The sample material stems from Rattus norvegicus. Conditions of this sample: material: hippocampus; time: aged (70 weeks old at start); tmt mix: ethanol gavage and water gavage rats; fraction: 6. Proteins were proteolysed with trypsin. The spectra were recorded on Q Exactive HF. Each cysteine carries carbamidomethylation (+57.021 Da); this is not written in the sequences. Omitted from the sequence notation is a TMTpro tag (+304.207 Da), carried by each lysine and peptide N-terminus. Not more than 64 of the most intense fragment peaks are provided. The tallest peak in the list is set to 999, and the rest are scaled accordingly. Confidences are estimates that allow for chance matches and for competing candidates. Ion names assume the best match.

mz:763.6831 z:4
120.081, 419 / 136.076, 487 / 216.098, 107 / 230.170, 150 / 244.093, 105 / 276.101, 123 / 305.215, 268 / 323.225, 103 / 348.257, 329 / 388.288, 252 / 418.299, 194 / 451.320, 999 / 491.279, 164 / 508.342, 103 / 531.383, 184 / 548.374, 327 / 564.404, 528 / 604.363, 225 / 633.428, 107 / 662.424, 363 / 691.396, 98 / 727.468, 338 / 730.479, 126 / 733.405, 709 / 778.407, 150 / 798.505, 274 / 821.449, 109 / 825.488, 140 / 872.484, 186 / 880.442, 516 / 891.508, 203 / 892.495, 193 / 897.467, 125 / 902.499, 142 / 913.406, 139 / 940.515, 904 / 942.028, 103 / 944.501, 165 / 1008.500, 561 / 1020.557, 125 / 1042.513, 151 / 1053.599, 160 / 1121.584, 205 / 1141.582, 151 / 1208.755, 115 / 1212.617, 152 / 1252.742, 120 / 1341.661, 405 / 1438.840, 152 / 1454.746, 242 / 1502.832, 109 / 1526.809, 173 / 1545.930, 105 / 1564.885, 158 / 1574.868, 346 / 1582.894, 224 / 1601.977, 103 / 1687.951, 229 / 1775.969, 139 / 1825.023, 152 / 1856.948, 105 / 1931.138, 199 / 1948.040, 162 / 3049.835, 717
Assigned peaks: 451.320 (y1) | 564.404 (y2) | 727.468 (y3) | 798.505 (y4) | 1601.977 (y8) | 1931.138 (y11) | 491.279 (b2) | 604.363 (b3) | 733.405 (b4) | 880.442 (b5) | 1008.500 (b6) | 1121.584 (b7) | 942.028 (b11^2) | 944.501 (b6-64) | 348.257 (a1) | 633.428 (int. SLK) | 691.396 (int. KEE) | 136.076 (imm(Y)) | 305.215 (whole tag)
Likeliest peptide: ADLEM(ox)QIESLKEELAYLK
Est. probability: 0.99
Matched intensity: 41%
Cleavages seen: 12 of 17
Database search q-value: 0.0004
Measured neutral mass: 3050.703 Da